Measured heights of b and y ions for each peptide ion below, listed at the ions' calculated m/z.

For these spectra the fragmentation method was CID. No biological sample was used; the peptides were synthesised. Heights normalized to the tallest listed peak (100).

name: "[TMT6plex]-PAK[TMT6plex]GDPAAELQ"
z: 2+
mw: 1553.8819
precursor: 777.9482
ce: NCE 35
peaks:
- mz: 464.287
  intensity: 100
  ann: "b5^2"
- mz: 704.914
  intensity: 67
  ann: "b10^2"
- mz: 648.372
  intensity: 65
  ann: "b9^2"
- mz: 927.566
  intensity: 52
  ann: "b5"
- mz: 583.850
  intensity: 16
  ann: "b8^2"
- mz: 755.518
  intensity: 14
  ann: "b3"
- mz: 628.330
  intensity: 11
  ann: "y6"
- mz: 548.332
  intensity: 8
  ann: "b7^2"
- mz: 1095.656
  intensity: 2
  ann: "b7"
- mz: 1166.693
  intensity: 2
  ann: "b8"
- mz: 1295.736
  intensity: 2
  ann: "b9"
- mz: 398.260
  intensity: 1
  ann: "b2"
- mz: 512.813
  intensity: 1
  ann: "b6^2"
- mz: 812.539
  intensity: 1
  ann: "b4"

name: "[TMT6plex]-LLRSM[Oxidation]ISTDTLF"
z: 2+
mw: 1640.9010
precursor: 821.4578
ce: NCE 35
peaks:
- mz: 631.852
  intensity: 100
  ann: "b9^2"
- mz: 738.918
  intensity: 85
  ann: "b11^2"
- mz: 682.376
  intensity: 62
  ann: "b10^2"
- mz: 650.334
  intensity: 36
  ann: "y11^2"
- mz: 959.591
  intensity: 5
  ann: "b6"
- mz: 1299.661
  intensity: 5
  ann: "y11"
- mz: 343.254
  intensity: 4
  ann: "b1"
- mz: 683.325
  intensity: 4
  ann: "y6"
- mz: 846.507
  intensity: 4
  ann: "b5"
- mz: 1262.698
  intensity: 4
  ann: "b9"
- mz: 1363.745
  intensity: 4
  ann: "b10"
- mz: 523.815
  intensity: 2
  ann: "b7^2"
- mz: 574.339
  intensity: 2
  ann: "b8^2"
- mz: 612.439
  intensity: 2
  ann: "b3"
- mz: 699.471
  intensity: 2
  ann: "b4"
- mz: 1046.623
  intensity: 2
  ann: "b7"
- mz: 1147.671
  intensity: 2
  ann: "b8"

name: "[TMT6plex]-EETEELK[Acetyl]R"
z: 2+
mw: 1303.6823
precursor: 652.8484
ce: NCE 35
peaks:
- mz: 847.388
  intensity: 100
  ann: "b5"
- mz: 458.309
  intensity: 88
  ann: "y3"
- mz: 718.346
  intensity: 79
  ann: "b4"
- mz: 488.255
  intensity: 68
  ann: "b2"
- mz: 587.351
  intensity: 68
  ann: "y4"
- mz: 960.472
  intensity: 55
  ann: "b6"
- mz: 589.303
  intensity: 52
  ann: "b3"
- mz: 359.213
  intensity: 48
  ann: "b1"
- mz: 817.441
  intensity: 41
  ann: "y6"
- mz: 1130.578
  intensity: 25
  ann: "b7"
- mz: 946.484
  intensity: 21
  ann: "y7"
- mz: 716.394
  intensity: 15
  ann: "y5"
- mz: 345.224
  intensity: 12
  ann: "y2"
- mz: 473.746
  intensity: 3
  ann: "y7^2"
- mz: 565.793
  intensity: 2
  ann: "b7^2"
- mz: 294.179
  intensity: 1
  ann: "y4^2"
- mz: 358.701
  intensity: 1
  ann: "y5^2"

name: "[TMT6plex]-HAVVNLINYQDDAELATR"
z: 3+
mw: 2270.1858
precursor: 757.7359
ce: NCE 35
peaks:
- mz: 432.269
  intensity: 100
  ann: "b6^2"
- mz: 627.364
  intensity: 73
  ann: "b9^2"
- mz: 375.727
  intensity: 66
  ann: "b5^2"
- mz: 998.521
  intensity: 56
  ann: "b16^2"
- mz: 906.460
  intensity: 55
  ann: "b14^2"
- mz: 691.393
  intensity: 53
  ann: "b10^2"
- mz: 748.907
  intensity: 47
  ann: "b11^2"
- mz: 963.002
  intensity: 43
  ann: "b15^2"
- mz: 545.832
  intensity: 41
  ann: "b8^2"
- mz: 890.421
  intensity: 37
  ann: "y8"
- mz: 648.297
  intensity: 31
  ann: "y11^2"
- mz: 1295.586
  intensity: 30
  ann: "y11"
- mz: 1018.480
  intensity: 29
  ann: "y9"
- mz: 750.446
  intensity: 26
  ann: "b5"
- mz: 488.811
  intensity: 24
  ann: "b7^2"
- mz: 460.288
  intensity: 22
  ann: "y4"
- mz: 976.614
  intensity: 22
  ann: "b7"
- mz: 636.403
  intensity: 19
  ann: "b4"
- mz: 537.335
  intensity: 17
  ann: "b3"
- mz: 863.530
  intensity: 17
  ann: "b6"
- mz: 1181.543
  intensity: 17
  ann: "y10"
- mz: 347.204
  intensity: 16
  ann: "y3"
- mz: 589.330
  intensity: 16
  ann: "y5"
- mz: 806.420
  intensity: 16
  ann: "b12^2"
- mz: 591.275
  intensity: 15
  ann: "y10^2"
- mz: 704.839
  intensity: 13
  ann: "y12^2"
- mz: 775.394
  intensity: 13
  ann: "y7"
- mz: 841.939
  intensity: 12
  ann: "b13^2"
- mz: 276.167
  intensity: 11
  ann: "y2"
- mz: 1049.044
  intensity: 11
  ann: "b17^2"
- mz: 660.367
  intensity: 9
  ann: "y6"
- mz: 818.402
  intensity: 8
  ann: "y14^2"
- mz: 230.648
  intensity: 7
  ann: "y4^2"
- mz: 1090.657
  intensity: 7
  ann: "b8"
- mz: 367.229
  intensity: 5
  ann: "b1"
- mz: 438.266
  intensity: 5
  ann: "b2"
- mz: 509.744
  intensity: 5
  ann: "y9^2"
- mz: 867.936
  intensity: 4
  ann: "y15^2"
- mz: 269.171
  intensity: 3
  ann: "b3^2"
- mz: 952.989
  intensity: 3
  ann: "y17^2"
- mz: 1253.720
  intensity: 3
  ann: "b9"
- mz: 1408.670
  intensity: 3
  ann: "y12"
- mz: 318.705
  intensity: 2
  ann: "b4^2"
- mz: 330.687
  intensity: 2
  ann: "y6^2"
- mz: 445.714
  intensity: 2
  ann: "y8^2"
- mz: 917.471
  intensity: 2
  ann: "y16^2"
- mz: 388.201
  intensity: 1
  ann: "y7^2"

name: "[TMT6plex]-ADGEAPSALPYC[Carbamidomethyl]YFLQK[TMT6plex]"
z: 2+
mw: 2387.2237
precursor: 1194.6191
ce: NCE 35
peaks:
- mz: 1347.697
  intensity: 100
  ann: "y8"
- mz: 1041.541
  intensity: 60
  ann: "b9"
- mz: 1715.903
  intensity: 38
  ann: "y12"
- mz: 928.457
  intensity: 37
  ann: "b8"
- mz: 673.335
  intensity: 36
  ann: "b5"
- mz: 602.298
  intensity: 34
  ann: "b4"
- mz: 416.234
  intensity: 19
  ann: "b2"
- mz: 1460.781
  intensity: 18
  ann: "y9"
- mz: 1973.004
  intensity: 14
  ann: "y15"
- mz: 1786.940
  intensity: 12
  ann: "y13"
- mz: 1461.688
  intensity: 11
  ann: "b12"
- mz: 857.420
  intensity: 10
  ann: "b7"
- mz: 1087.581
  intensity: 10
  ann: "y6"
- mz: 927.550
  intensity: 9
  ann: "y5"
- mz: 674.352
  intensity: 8
  ann: "y8^2"
- mz: 764.487
  intensity: 8
  ann: "y4"
- mz: 504.334
  intensity: 7
  ann: "y2"
- mz: 617.418
  intensity: 7
  ann: "y3"
- mz: 1531.818
  intensity: 6
  ann: "y10"
- mz: 376.276
  intensity: 5
  ann: "y1"
- mz: 473.256
  intensity: 5
  ann: "b3"
- mz: 1250.644
  intensity: 4
  ann: "y7"
- mz: 1618.850
  intensity: 4
  ann: "y11"
- mz: 1771.820
  intensity: 4
  ann: "b14"
- mz: 1884.904
  intensity: 4
  ann: "b15"
- mz: 770.388
  intensity: 3
  ann: "b6"
- mz: 858.455
  intensity: 3
  ann: "y12^2"
- mz: 1301.657
  intensity: 3
  ann: "b11"
- mz: 1624.751
  intensity: 3
  ann: "b13"
- mz: 1138.594
  intensity: 2
  ann: "b10"
- mz: 730.894
  intensity: 1
  ann: "y9^2"

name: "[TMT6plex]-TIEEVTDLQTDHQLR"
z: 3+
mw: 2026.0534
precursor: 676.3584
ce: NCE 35
peaks:
- mz: 1017.530
  intensity: 100
  ann: "b7"
- mz: 769.395
  intensity: 85
  ann: "y6"
- mz: 702.387
  intensity: 77
  ann: "b4"
- mz: 505.773
  intensity: 67
  ann: "y8^2"
- mz: 897.454
  intensity: 60
  ann: "y7"
- mz: 801.456
  intensity: 50
  ann: "b5"
- mz: 553.320
  intensity: 41
  ann: "y4"
- mz: 668.347
  intensity: 38
  ann: "y5"
- mz: 926.978
  intensity: 38
  ann: "b14^2"
- mz: 573.345
  intensity: 20
  ann: "b3"
- mz: 416.262
  intensity: 19
  ann: "y3"
- mz: 870.436
  intensity: 19
  ann: "b13^2"
- mz: 1130.614
  intensity: 18
  ann: "b8"
- mz: 563.286
  intensity: 17
  ann: "y9^2"
- mz: 902.503
  intensity: 17
  ann: "b6"
- mz: 444.302
  intensity: 16
  ann: "b2"
- mz: 663.344
  intensity: 16
  ann: "y11^2"
- mz: 806.407
  intensity: 16
  ann: "b12^2"
- mz: 288.203
  intensity: 14
  ann: "y2"
- mz: 277.164
  intensity: 12
  ann: "y4^2"
- mz: 613.810
  intensity: 12
  ann: "y10^2"
- mz: 792.387
  intensity: 11
  ann: "y13^2"
- mz: 1125.565
  intensity: 11
  ann: "y9"
- mz: 385.201
  intensity: 10
  ann: "y6^2"
- mz: 1010.538
  intensity: 9
  ann: "y8"
- mz: 331.218
  intensity: 8
  ann: "b1"
- mz: 449.230
  intensity: 7
  ann: "y7^2"
- mz: 1226.612
  intensity: 7
  ann: "y10"
- mz: 1474.747
  intensity: 7
  ann: "b11"
- mz: 727.865
  intensity: 6
  ann: "y12^2"
- mz: 1258.673
  intensity: 6
  ann: "b9"
- mz: 848.929
  intensity: 5
  ann: "y14^2"
- mz: 334.677
  intensity: 2
  ann: "y5^2"
- mz: 1325.681
  intensity: 1
  ann: "y11"
- mz: 1359.720
  intensity: 1
  ann: "b10"

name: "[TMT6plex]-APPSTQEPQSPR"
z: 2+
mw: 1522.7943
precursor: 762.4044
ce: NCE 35
peaks:
- mz: 612.304
  intensity: 100
  ann: "y11^2"
- mz: 1223.601
  intensity: 57
  ann: "y11"
- mz: 584.315
  intensity: 29
  ann: "y5"
- mz: 940.494
  intensity: 23
  ann: "b7"
- mz: 301.207
  intensity: 21
  ann: "b1"
- mz: 563.778
  intensity: 7
  ann: "y10^2"
- mz: 1126.549
  intensity: 6
  ann: "y10"
- mz: 713.358
  intensity: 3
  ann: "y6"
- mz: 1029.496
  intensity: 3
  ann: "y9"
- mz: 398.260
  intensity: 2
  ann: "b2"
- mz: 811.451
  intensity: 2
  ann: "b6"
- mz: 841.416
  intensity: 2
  ann: "y7"
- mz: 1165.605
  intensity: 2
  ann: "b9"
- mz: 1252.637
  intensity: 2
  ann: "b10"
- mz: 272.172
  intensity: 1
  ann: "y2"
- mz: 359.204
  intensity: 1
  ann: "y3"
- mz: 942.464
  intensity: 1
  ann: "y8"

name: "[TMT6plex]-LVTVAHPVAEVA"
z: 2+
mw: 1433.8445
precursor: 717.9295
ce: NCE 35
peaks:
- mz: 673.406
  intensity: 100
  ann: "b11^2"
- mz: 623.871
  intensity: 79
  ann: "b10^2"
- mz: 850.535
  intensity: 34
  ann: "b6"
- mz: 523.832
  intensity: 30
  ann: "b8^2"
- mz: 559.350
  intensity: 29
  ann: "b9^2"
- mz: 642.439
  intensity: 14
  ann: "b4"
- mz: 425.771
  intensity: 13
  ann: "b6^2"
- mz: 585.324
  intensity: 11
  ann: "y6"
- mz: 397.214
  intensity: 6
  ann: "y8^2"
- mz: 474.297
  intensity: 5
  ann: "b7^2"
- mz: 442.323
  intensity: 3
  ann: "b2"
- mz: 543.370
  intensity: 3
  ann: "b3"
- mz: 343.254
  intensity: 2
  ann: "b1"
- mz: 497.272
  intensity: 2
  ann: "y10^2"
- mz: 993.536
  intensity: 1
  ann: "y10"